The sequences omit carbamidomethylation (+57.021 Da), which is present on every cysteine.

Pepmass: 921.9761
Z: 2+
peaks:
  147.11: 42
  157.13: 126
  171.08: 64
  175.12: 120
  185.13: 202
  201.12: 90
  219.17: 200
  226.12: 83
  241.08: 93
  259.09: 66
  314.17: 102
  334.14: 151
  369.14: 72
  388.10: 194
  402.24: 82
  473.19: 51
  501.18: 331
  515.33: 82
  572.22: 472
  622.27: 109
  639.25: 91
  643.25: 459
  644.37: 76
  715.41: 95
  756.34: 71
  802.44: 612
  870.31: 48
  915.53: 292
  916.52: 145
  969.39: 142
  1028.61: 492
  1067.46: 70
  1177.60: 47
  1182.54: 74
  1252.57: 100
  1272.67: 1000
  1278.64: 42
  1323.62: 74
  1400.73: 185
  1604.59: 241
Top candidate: ALEEQN[+0.9840]ELLSAELGGLR - 0.98
Modified residues: deamidation on N6
Precursor error: +0.3 ppm
Explained intensity: 53%
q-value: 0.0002
Order not fixed by the main ion series: A1-L2, N6-E7, G14-L16
Peak identities: a2 (157.13), y1 (175.12), b2 (185.13), LS internal (201.12), EE-H2O internal (241.08), EE internal (259.09), b3 (314.17), y4 (402.24), y5 (515.33), y6 (644.37), y7 (715.41), y8 (802.44), y9 (915.53), y10 (1028.61), b11-NH3 (1182.54), y12 (1272.67), y13 (1400.73)

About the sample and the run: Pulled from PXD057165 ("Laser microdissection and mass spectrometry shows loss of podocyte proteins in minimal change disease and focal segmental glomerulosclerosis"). The origin of the sample is Homo sapiens. Recorded for this sample: material: kidney glomeruli (laser-microdissected, FFPE biopsy); clinical group: primary focal segmental glomerulosclerosis. Enzymatic digestion was performed using trypsin. Instrument: Q Exactive.